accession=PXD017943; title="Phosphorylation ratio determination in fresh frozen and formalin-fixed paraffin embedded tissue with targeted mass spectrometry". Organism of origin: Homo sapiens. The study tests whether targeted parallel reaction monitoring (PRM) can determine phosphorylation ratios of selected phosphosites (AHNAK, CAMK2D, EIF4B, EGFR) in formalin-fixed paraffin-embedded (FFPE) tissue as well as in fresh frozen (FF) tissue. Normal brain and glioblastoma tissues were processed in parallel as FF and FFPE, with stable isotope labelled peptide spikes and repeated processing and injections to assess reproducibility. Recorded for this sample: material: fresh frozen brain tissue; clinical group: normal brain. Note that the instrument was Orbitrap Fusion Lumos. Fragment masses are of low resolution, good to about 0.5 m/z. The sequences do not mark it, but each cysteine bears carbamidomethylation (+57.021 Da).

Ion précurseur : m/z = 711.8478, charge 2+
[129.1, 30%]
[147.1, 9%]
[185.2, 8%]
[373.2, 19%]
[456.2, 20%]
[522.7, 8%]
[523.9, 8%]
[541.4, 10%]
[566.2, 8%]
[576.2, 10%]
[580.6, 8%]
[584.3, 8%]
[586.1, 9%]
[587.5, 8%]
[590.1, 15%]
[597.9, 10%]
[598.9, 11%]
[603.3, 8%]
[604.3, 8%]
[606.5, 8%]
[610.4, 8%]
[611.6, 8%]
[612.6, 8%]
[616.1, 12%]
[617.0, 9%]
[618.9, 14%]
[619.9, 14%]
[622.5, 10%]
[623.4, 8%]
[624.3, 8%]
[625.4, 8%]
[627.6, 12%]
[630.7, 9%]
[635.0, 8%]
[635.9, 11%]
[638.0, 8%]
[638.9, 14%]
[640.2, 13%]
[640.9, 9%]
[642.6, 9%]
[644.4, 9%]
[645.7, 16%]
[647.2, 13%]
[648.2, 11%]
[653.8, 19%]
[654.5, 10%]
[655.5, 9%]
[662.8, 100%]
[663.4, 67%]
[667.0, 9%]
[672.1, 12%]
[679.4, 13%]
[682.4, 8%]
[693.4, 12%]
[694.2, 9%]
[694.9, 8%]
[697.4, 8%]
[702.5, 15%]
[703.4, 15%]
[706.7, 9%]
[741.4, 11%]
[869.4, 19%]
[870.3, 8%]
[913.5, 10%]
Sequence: SPVKEEAKT[+79.9663]PEK (0.99)
Elemental formula: C58H100N15O24P
Calculated monoisotopic mass: 1421.6803 Da
Precursor error: +0.5 ppm
Backbone bonds with an ion: 6 of 11
Protein: Neurofilament heavy polypeptide (NEFH, P12036)
Protein positions: 724-735
Species: Homo sapiens
Observed mass: 1421.681 Da
Order taken from the database: S1-P2, V3-E5, E6-A7, P10-E11
What each peak is:
[129.1, 30%] y(1)-H2O
[147.1, 9%] y(1)
[185.2, 8%] b(2)
[373.2, 19%] y(3)
[456.2, 20%] y(4)-H3PO4
[522.7, 8%] n/a
[523.9, 8%] n/a
[541.4, 10%] b(5)
[566.2, 8%] n/a
[576.2, 10%] n/a
[580.6, 8%] n/a
[584.3, 8%] y(5)-H3PO4
[586.1, 9%] n/a
[587.5, 8%] n/a
[590.1, 15%] n/a
[597.9, 10%] n/a
[598.9, 11%] n/a
[603.3, 8%] n/a
[604.3, 8%] n/a
[606.5, 8%] n/a
[610.4, 8%] n/a
[611.6, 8%] n/a
[612.6, 8%] n/a
[616.1, 12%] n/a
[617.0, 9%] n/a
[618.9, 14%] n/a
[619.9, 14%] n/a
[622.5, 10%] n/a
[623.4, 8%] n/a
[624.3, 8%] n/a
[625.4, 8%] n/a
[627.6, 12%] n/a
[630.7, 9%] n/a
[635.0, 8%] n/a
[635.9, 11%] n/a
[638.0, 8%] n/a
[638.9, 14%] n/a
[640.2, 13%] n/a
[640.9, 9%] n/a
[642.6, 9%] n/a
[644.4, 9%] n/a
[645.7, 16%] n/a
[647.2, 13%] n/a
[648.2, 11%] n/a
[653.8, 19%] n/a
[654.5, 10%] n/a
[655.5, 9%] n/a
[662.8, 100%] p-H3PO4++
[663.4, 67%] n/a
[667.0, 9%] n/a
[672.1, 12%] n/a
[679.4, 13%] n/a
[682.4, 8%] y(5)
[693.4, 12%] n/a
[694.2, 9%] n/a
[694.9, 8%] n/a
[697.4, 8%] n/a
[702.5, 15%] n/a
[703.4, 15%] n/a
[706.7, 9%] n/a
[741.4, 11%] b(7)
[869.4, 19%] b(8)
[870.3, 8%] b(8) 13C
[913.5, 10%] y(8)-H3PO4